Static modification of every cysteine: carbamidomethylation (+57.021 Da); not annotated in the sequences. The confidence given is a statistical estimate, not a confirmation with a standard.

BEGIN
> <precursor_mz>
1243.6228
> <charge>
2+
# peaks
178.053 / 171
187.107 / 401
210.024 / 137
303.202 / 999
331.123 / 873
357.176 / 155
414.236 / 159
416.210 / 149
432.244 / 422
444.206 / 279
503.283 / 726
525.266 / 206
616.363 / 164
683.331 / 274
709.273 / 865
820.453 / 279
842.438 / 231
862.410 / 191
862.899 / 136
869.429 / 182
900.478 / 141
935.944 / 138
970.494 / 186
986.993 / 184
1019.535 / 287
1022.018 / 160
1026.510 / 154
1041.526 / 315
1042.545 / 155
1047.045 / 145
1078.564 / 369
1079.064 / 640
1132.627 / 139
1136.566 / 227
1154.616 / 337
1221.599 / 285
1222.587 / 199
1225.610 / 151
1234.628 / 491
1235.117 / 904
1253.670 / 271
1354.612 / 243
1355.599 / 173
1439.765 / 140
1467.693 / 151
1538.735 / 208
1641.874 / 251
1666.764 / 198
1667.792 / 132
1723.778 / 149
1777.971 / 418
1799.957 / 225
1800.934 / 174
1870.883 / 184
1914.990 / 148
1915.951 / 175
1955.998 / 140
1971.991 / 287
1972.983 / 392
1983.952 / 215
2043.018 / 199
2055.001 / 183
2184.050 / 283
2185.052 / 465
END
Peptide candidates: not identified
Precursor neutral mass: 2485.231 Da

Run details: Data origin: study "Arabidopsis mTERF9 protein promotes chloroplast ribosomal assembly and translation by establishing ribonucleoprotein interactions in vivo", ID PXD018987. This sample is of Arabidopsis thaliana origin. Proteins were digested with trypsin. Measurements were performed with Q Exactive as the instrument.